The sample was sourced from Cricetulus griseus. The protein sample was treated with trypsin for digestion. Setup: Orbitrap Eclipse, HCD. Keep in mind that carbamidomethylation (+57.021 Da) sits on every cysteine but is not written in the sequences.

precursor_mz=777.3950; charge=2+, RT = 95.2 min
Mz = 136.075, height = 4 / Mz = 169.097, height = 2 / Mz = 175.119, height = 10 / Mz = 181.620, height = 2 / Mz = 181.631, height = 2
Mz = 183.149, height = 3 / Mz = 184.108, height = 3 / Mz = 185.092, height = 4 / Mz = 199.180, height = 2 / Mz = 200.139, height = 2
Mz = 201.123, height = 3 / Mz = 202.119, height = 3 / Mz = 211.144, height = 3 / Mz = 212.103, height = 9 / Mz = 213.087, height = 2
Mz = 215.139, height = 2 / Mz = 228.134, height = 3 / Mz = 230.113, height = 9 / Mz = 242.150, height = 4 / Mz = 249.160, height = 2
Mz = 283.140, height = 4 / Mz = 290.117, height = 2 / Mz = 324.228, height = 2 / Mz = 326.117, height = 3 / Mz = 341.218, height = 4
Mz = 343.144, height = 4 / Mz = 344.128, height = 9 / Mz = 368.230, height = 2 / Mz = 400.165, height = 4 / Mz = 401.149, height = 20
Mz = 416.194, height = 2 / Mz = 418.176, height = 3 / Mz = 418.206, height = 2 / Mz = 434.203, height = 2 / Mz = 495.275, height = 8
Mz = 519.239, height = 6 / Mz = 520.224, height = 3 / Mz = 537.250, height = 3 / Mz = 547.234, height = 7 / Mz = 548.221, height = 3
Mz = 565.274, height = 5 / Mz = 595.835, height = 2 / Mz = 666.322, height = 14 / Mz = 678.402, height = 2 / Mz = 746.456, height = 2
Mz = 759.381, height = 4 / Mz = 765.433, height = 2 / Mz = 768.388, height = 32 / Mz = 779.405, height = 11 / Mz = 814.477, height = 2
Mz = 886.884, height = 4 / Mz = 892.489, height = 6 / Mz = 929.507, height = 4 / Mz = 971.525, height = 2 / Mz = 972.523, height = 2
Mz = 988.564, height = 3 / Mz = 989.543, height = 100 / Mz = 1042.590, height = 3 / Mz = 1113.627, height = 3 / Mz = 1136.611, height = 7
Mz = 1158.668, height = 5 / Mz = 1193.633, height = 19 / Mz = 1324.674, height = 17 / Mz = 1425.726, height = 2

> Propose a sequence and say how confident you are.
QTMGFPLLTFQDR - 99%

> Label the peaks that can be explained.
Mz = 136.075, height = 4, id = unknown / Mz = 169.097, height = 2, id = unknown / Mz = 175.119, height = 10, id = y(1) / Mz = 181.620, height = 2, id = unknown / Mz = 181.631, height = 2, id = unknown
Mz = 183.149, height = 3, id = PL-CO internal / Mz = 184.108, height = 3, id = unknown / Mz = 185.092, height = 4, id = unknown / Mz = 199.180, height = 2, id = unknown / Mz = 200.139, height = 2, id = unknown
Mz = 201.123, height = 3, id = unknown / Mz = 202.119, height = 3, id = a(2) / Mz = 211.144, height = 3, id = PL internal / Mz = 212.103, height = 9, id = b(2)-H2O / Mz = 213.087, height = 2, id = b(2)-NH3
Mz = 215.139, height = 2, id = LT internal / Mz = 228.134, height = 3, id = unknown / Mz = 230.113, height = 9, id = b(2) / Mz = 242.150, height = 4, id = unknown / Mz = 249.160, height = 2, id = unknown
Mz = 283.140, height = 4, id = unknown / Mz = 290.117, height = 2, id = TMG internal / Mz = 324.228, height = 2, id = PLL internal / Mz = 326.117, height = 3, id = unknown / Mz = 341.218, height = 4, id = unknown
Mz = 343.144, height = 4, id = b(3)-H2O / Mz = 344.128, height = 9, id = b(3)-NH3 / Mz = 368.230, height = 2, id = unknown / Mz = 400.165, height = 4, id = b(4)-H2O / Mz = 401.149, height = 20, id = b(4)-NH3
Mz = 416.194, height = 2, id = unknown / Mz = 418.176, height = 3, id = b(4) / Mz = 418.206, height = 2, id = y(3) / Mz = 434.203, height = 2, id = unknown / Mz = 495.275, height = 8, id = y(8)++
Mz = 519.239, height = 6, id = unknown / Mz = 520.224, height = 3, id = unknown / Mz = 537.250, height = 3, id = unknown / Mz = 547.234, height = 7, id = b(5)-H2O / Mz = 548.221, height = 3, id = b(5)-NH3
Mz = 565.274, height = 5, id = y(4) / Mz = 595.835, height = 2, id = unknown / Mz = 666.322, height = 14, id = y(5) / Mz = 678.402, height = 2, id = unknown / Mz = 746.456, height = 2, id = unknown
Mz = 759.381, height = 4, id = unknown / Mz = 765.433, height = 2, id = unknown / Mz = 768.388, height = 32, id = precursor-H2O++ / Mz = 779.405, height = 11, id = y(6) / Mz = 814.477, height = 2, id = unknown
Mz = 886.884, height = 4, id = unknown / Mz = 892.489, height = 6, id = y(7) / Mz = 929.507, height = 4, id = unknown / Mz = 971.525, height = 2, id = y(8)-H2O / Mz = 972.523, height = 2, id = y(8)-NH3
Mz = 988.564, height = 3, id = unknown / Mz = 989.543, height = 100, id = y(8) / Mz = 1042.590, height = 3, id = unknown / Mz = 1113.627, height = 3, id = unknown / Mz = 1136.611, height = 7, id = y(9)
Mz = 1158.668, height = 5, id = unknown / Mz = 1193.633, height = 19, id = y(10) / Mz = 1324.674, height = 17, id = y(11) / Mz = 1425.726, height = 2, id = y(12)